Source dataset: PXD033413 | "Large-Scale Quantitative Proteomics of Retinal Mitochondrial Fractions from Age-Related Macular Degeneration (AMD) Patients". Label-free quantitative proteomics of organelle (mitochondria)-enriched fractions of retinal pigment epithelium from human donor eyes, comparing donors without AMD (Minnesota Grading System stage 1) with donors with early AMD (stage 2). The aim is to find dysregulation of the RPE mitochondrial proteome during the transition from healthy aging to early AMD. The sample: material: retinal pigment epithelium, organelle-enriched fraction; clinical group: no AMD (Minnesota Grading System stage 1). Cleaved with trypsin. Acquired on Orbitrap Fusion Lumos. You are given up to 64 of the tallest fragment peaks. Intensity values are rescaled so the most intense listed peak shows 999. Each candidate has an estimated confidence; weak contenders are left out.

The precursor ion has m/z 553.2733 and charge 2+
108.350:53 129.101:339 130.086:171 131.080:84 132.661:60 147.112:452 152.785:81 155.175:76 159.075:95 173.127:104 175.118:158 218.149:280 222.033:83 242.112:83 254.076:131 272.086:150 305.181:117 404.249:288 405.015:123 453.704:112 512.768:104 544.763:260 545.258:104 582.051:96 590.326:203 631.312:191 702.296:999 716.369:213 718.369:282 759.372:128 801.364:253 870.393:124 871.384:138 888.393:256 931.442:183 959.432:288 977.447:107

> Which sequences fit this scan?
RNNMADVSAK
How sure: high, 99%
Close rivals: none found

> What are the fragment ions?
147.112: y1; 218.149: y2; 305.181: y3; 404.249: y4; 702.296: b6; 801.364: b7; 888.393: b8; 959.432: b9; 129.101: y1-H2O; 130.086: y1-NH3; 870.393: b8-H2O; 931.442: a9; 544.763: precursor-NH3^2+; 131.080: internal-SA-CO; 159.075: internal-SA

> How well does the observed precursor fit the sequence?
Theory gives m/z 553.2746; the error is then -2.3 ppm.